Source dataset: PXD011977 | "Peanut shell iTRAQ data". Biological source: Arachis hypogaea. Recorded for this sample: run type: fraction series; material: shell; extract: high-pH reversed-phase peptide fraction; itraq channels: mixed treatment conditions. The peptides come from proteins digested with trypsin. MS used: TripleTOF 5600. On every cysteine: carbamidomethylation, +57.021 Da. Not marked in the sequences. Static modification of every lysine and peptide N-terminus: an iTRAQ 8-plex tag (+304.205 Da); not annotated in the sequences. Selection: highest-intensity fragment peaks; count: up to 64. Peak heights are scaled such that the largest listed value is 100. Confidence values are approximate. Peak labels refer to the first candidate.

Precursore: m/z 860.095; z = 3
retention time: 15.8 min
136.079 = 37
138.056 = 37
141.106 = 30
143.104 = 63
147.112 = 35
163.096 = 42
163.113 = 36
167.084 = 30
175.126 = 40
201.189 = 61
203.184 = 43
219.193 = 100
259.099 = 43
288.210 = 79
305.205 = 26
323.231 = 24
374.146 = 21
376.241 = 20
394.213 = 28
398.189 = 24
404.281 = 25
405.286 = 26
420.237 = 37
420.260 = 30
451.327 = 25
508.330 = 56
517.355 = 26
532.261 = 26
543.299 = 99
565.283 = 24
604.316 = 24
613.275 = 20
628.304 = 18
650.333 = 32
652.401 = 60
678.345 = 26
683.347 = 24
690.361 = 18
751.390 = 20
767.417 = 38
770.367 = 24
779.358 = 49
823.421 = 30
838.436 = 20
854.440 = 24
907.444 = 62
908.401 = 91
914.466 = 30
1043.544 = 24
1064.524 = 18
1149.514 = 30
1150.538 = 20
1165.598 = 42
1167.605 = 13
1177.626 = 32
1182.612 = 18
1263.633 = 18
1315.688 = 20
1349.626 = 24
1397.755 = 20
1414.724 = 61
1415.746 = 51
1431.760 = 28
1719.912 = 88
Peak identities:
508.33	y2+
652.40	y4+
767.42	y5+
914.47	y6+
1043.54	y7+
420.24	b1+
650.33	b3+
779.36	b4+
908.40	b5+
1149.51	b8+
1349.63	b10+
Proposed peptides:
* DTEEEPSGLSGEEFDGSGK - confident, 99%
Formula: C94[13C]14H168N26[15N]2O44; Monoisotopic mass: 2577.2180 Da; Intensity explained: 20%; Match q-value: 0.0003